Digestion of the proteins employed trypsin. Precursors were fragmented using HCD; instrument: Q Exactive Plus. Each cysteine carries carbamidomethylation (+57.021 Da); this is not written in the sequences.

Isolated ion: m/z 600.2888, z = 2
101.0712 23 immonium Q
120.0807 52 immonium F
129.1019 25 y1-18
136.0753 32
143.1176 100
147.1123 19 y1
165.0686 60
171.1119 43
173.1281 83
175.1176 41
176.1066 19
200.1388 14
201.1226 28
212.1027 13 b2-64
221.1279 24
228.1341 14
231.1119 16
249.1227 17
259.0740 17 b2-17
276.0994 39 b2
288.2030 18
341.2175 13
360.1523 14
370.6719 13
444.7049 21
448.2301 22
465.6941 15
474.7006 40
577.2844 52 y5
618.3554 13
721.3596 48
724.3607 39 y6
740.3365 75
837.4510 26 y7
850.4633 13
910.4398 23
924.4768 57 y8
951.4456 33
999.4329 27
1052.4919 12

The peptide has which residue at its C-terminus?
Lysine (K).

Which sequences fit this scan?
M[+15.9949]QSLFSNQTK
Est. probability: 99%

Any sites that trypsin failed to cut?
None were missed.

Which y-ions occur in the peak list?
y1, y5, y6, y7 and y8.

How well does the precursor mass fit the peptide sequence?
Error -1.8 ppm vs. calculated m/z 600.2899.